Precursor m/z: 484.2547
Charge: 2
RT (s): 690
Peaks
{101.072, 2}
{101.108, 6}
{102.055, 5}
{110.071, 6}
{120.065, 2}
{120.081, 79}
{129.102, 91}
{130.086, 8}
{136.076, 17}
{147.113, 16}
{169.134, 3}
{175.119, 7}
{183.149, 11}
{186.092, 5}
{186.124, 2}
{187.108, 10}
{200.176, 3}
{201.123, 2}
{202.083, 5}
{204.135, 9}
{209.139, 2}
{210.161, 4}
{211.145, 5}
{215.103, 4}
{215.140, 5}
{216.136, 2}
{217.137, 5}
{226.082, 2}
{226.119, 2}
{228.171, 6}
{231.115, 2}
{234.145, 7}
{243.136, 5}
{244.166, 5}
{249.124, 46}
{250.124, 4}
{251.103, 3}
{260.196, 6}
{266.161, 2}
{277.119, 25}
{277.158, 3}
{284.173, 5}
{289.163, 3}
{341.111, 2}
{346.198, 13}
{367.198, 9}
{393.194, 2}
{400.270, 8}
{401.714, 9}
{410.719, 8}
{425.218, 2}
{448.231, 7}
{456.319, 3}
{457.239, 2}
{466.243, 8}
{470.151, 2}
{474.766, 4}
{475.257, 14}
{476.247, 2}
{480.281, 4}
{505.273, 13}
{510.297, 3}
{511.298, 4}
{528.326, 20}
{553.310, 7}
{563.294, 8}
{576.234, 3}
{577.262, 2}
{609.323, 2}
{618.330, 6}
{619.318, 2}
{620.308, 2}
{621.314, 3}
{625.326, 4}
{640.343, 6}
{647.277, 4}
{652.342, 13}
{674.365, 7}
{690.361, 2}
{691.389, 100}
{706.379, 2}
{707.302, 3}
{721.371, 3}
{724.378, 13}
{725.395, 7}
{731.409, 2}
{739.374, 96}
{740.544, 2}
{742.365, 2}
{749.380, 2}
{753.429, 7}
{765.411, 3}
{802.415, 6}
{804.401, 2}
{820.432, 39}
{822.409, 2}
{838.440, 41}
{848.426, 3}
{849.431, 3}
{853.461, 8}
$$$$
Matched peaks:
101.072	immonium Q
101.108	immonium K
102.055	immonium E
120.081	immonium F
129.102	y1-H2O
130.086	y1-NH3
136.076	immonium Y
147.113	y1
244.166	y2
249.124	a2
277.119	b2
346.198	y5²⁺
400.270	y3
401.714	y6-H2O²⁺
410.719	y6²⁺
448.231	internal-YQR
511.298	y4-NH3
528.326	y4
674.365	y5-NH3
691.389	y5
802.415	y6-H2O
820.432	y6
Potential peptides:
  FEYQRPK [very high]
Modified residues: none; Formula: C45H66N12O12; Calculated mass: 966.4923 Da; Bond coverage: 6 of 6; Protein: Flavin reductase domain protein FMN-binding protein (Celly_3163, F0RE25); Position in protein: 198-204; Taxon: Cellulophaga lytica; Measured neutral mass: 966.495 Da; Order not fixed by the main ion series: none

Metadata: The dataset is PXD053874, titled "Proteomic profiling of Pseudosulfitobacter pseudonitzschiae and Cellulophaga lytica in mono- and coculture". The study's record names Cellulophaga lytica and Pseudosulfitobacter pseudonitzschiae. Sample conditions: material: cells from agar colonies; medium: RMAR agar (1.2% agar). Protease: trypsin. Fragmentation by HCD; spectra measured on Orbitrap Exploris 480.